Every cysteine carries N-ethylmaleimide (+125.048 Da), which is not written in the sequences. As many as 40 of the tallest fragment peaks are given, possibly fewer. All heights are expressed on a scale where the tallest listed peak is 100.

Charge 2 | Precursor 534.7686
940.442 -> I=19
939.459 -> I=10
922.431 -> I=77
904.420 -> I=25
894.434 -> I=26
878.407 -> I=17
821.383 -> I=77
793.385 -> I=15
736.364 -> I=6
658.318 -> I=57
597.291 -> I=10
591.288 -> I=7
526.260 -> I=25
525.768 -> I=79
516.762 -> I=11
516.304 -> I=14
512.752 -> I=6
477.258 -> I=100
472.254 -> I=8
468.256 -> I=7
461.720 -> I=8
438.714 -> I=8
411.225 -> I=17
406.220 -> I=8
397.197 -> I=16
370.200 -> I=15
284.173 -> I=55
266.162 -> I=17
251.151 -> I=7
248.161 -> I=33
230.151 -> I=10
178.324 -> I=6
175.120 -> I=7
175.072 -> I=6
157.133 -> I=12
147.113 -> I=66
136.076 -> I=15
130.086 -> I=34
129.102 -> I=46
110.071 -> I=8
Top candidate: DSLRGEYTK (0.99)
Modified residues: none
Elemental formula: C45H73N13O17
Monoisotopic mass: 1067.5247 Da
Matched intensity: 76%
Order not fixed by the main ion series: S2-R4, G5-E6
Peak labels: y1-H2O 129.102 | y1-NH3 130.086 | Imm-Y 136.076 | y1 147.113 | a2 175.072 | y2-H2O 230.151 | y2 248.161 | y3 411.225 | b8²⁺ 461.720 | y8-H2O²⁺ 468.256 | b4 472.254 | y8²⁺ 477.258 | p-H2O²⁺ 525.768 | p-NH3²⁺ 526.260 | y5 597.291 | b6 658.318 | y6-NH3 736.364 | a7 793.385 | b7 821.383 | a8 894.434 | b8-H2O 904.420 | b8 922.431

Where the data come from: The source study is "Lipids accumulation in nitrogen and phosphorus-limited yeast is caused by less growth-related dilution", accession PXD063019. The study's record names Yarrowia lipolytica and Rhodotorula toruloides. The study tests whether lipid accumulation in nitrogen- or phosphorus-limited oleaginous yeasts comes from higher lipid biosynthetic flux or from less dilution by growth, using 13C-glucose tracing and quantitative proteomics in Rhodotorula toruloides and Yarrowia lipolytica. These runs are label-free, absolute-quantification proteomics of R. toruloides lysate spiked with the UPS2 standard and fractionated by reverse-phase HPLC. Experimental condition: strain: IFO0880; material: cells; method: label-free data-dependent acquisition, Orbitrap Fusion Lumos. The enzyme used for digestion was trypsin. Tandem mass spectra were obtained by HCD.